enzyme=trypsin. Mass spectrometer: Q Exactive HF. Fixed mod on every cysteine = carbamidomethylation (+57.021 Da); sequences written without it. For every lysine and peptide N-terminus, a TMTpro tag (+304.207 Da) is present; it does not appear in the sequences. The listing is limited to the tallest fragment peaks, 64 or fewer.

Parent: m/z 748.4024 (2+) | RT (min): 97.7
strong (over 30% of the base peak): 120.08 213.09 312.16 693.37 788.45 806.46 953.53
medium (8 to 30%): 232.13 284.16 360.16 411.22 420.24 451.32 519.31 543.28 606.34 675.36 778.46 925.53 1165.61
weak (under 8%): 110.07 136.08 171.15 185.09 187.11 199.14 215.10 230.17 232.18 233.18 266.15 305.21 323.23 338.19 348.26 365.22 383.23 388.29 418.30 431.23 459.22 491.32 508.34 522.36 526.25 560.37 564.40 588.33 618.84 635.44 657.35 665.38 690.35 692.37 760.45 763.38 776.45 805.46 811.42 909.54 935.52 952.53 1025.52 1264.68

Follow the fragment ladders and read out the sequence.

The precursor at m/z 748.4024, charge 2+, has a neutral mass of 1494.790 Da.

y fragments, read from the C-terminus, starting with one water and one proton (19.018):
y2 232.13: +213.11 = possibly G + R, or N + V
y 543.28: +311.15 = unidentified residues
y 690.35: +147.07 = F
Last y ion to MH+: 805.45 = unidentified residues

Starting from a proton (1.007), the b series reads from the N-terminus:
b1 420.24: +419.23 = D with the terminal +304.21
b2 519.31: +99.07 = V
b3 606.34: +87.03 = S
b4 693.37: +87.03 = S
b5 806.46: +113.09 = L/I
b6 953.53: +147.07 = F
b8 1165.61: +212.08 = possibly D + P
b9 1264.68: +99.07 = V
End of the b ladder to MH+ - H2O: 213.11 = possibly G + R, or N + V

Sequence with mass gaps: DVSSLF<212.08>V<213.11>. Each L may be isoleucine.

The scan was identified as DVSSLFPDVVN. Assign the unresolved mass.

212.08 = PD (calculated 212.080)
213.11 = VN (calculated 213.111)
Whole peptide: calculated 1494.789 Da, measured 1494.790.

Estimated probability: 99%
Annotated peaks: 120.08 is immonium F | 171.15 is VV-CO internal | 185.09 is PD-CO internal | 187.11 is VS internal | 199.14 is VV internal | 213.09 is PD internal | 215.10 is y2-NH3 | 232.13 is y2 | 305.21 is intact tag | 312.16 is PDV internal | 360.16 is FPD internal | 411.22 is PDVV internal | 420.24 is b1 | 459.22 is FPDV internal | 491.32 is a2 | 519.31 is b2 | 526.25 is y5-NH3 | 543.28 is y5 | 588.33 is b3-H2O | 606.34 is b3 | 665.38 is a4 | 675.36 is b4-H2O | 690.35 is y6 | 693.37 is b4 | 778.46 is a5 | 788.45 is b5-H2O | 806.46 is b5 | 925.53 is a6 | 935.52 is b6-H2O | 953.53 is b6 | 1165.61 is b8 | 1264.68 is b9